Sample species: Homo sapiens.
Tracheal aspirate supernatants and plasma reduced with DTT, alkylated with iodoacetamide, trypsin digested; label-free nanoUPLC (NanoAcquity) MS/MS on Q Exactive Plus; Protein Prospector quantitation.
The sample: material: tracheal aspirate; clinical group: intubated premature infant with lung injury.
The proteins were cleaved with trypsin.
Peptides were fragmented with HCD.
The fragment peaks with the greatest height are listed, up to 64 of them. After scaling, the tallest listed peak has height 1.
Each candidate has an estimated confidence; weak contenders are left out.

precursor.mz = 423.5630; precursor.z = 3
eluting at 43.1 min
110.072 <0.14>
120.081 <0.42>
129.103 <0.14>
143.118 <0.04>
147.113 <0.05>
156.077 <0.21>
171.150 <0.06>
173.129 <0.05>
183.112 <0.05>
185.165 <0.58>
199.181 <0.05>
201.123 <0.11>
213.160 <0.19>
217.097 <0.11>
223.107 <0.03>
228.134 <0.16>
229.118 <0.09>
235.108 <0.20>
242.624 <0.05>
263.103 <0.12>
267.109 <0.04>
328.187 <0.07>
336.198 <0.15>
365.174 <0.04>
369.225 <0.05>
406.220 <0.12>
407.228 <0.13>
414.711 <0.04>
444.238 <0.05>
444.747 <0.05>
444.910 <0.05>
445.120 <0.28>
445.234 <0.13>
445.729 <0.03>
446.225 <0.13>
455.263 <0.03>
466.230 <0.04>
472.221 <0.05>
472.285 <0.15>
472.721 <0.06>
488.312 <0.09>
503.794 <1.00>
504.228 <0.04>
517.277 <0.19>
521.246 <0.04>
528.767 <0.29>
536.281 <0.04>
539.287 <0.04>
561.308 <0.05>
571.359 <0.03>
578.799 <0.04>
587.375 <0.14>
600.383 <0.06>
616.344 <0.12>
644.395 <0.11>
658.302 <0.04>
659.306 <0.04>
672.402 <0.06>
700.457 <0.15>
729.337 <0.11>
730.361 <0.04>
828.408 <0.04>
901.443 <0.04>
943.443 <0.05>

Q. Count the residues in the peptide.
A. Residue count: 11.

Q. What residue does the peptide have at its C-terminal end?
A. Histidine (H).

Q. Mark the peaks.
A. 156.077 = y1 +H; 521.246 = y4 +VHE; 658.302 = y5 +H; 729.337 = y6 +A; 365.174 = y6++; 828.408 = y7 +V; 414.711 = y7++; 943.443 = y8 +D; 472.221 = y8++; 528.767 = y9++ +L; 213.160 = b2 +LV; 267.109 = y2-H2O; 185.165 = a2; 328.187 = int VLD; 110.072 = immonium H

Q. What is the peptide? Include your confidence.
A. LVLDVAHVHEH [99%]

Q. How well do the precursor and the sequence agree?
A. The calculated m/z is 423.5630, so the error is -0.1 ppm.